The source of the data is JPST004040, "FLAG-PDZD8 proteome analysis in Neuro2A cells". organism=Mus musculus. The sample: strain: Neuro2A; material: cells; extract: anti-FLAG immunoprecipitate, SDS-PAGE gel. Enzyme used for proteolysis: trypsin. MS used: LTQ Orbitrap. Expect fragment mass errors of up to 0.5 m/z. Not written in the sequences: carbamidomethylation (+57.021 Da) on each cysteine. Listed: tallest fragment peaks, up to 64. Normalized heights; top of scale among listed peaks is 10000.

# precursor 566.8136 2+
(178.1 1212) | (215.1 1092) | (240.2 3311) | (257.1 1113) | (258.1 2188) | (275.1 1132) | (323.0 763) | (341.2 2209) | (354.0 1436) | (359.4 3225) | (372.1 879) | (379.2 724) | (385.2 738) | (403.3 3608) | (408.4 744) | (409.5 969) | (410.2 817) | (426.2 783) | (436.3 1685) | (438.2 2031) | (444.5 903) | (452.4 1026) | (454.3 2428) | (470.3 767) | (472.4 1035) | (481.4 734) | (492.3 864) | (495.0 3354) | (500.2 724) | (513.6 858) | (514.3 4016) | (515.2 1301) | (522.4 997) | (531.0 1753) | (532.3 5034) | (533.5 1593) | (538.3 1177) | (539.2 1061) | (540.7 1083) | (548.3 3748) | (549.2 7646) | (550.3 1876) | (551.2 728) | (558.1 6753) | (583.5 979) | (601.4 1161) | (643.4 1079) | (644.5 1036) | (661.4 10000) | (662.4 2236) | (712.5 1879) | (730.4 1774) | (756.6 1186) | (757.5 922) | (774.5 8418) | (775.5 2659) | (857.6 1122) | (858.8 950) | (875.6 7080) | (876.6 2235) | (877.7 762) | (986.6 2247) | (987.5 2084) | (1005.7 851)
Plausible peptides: {"GSLTLEEKQK": "confident"}
Formula: C48H85N13O18
Calculated monoisotopic mass: 1131.6136 Da
Precursor error: -0.8 ppm
Share of listed intensity explained: 64%
Bond coverage: 7 of 9
Protein match: SCY1-like protein 2 (Scyl2, Q8CFE4)
Residues: 676-685
Neutral mass: 1131.613 Da
Matched peaks:
(178.1 1212) ? | (215.1 1092) ? | (240.2 3311) b3-H2O | (257.1 1113) y2-H2O | (258.1 2188) b3 | (275.1 1132) ? | (323.0 763) ? | (341.2 2209) b4-H2O | (354.0 1436) ? | (359.4 3225) b4 | (372.1 879) ? | (379.2 724) ? | (385.2 738) y3-H2O | (403.3 3608) y3 | (408.4 744) ? | (409.5 969) ? | (410.2 817) ? | (426.2 783) ? | (436.3 1685) ? | (438.2 2031) y7++ | (444.5 903) ? | (452.4 1026) ? | (454.3 2428) b5-H2O | (470.3 767) ? | (472.4 1035) b5 | (481.4 734) ? | (492.3 864) ? | (495.0 3354) y8++ | (500.2 724) ? | (513.6 858) ? | (514.3 4016) y4-H2O | (515.2 1301) y4-H2O iso1 | (522.4 997) ? | (531.0 1753) ? | (532.3 5034) y4 | (533.5 1593) y4 iso1 | (538.3 1177) ? | (539.2 1061) ? | (540.7 1083) ? | (548.3 3748) ? | (549.2 7646) ? | (550.3 1876) ? | (551.2 728) ? | (558.1 6753) parent-H2O++ | (583.5 979) ? | (601.4 1161) b6 | (643.4 1079) y5-H2O | (644.5 1036) ? | (661.4 10000) y5 | (662.4 2236) y5 iso1 | (712.5 1879) b7-H2O | (730.4 1774) b7 | (756.6 1186) ? | (757.5 922) ? | (774.5 8418) y6 | (775.5 2659) y6 iso1 | (857.6 1122) ? | (858.8 950) ? | (875.6 7080) y7 | (876.6 2235) y7 iso1 | (877.7 762) ? | (986.6 2247) b9 | (987.5 2084) ? | (1005.7 851) ?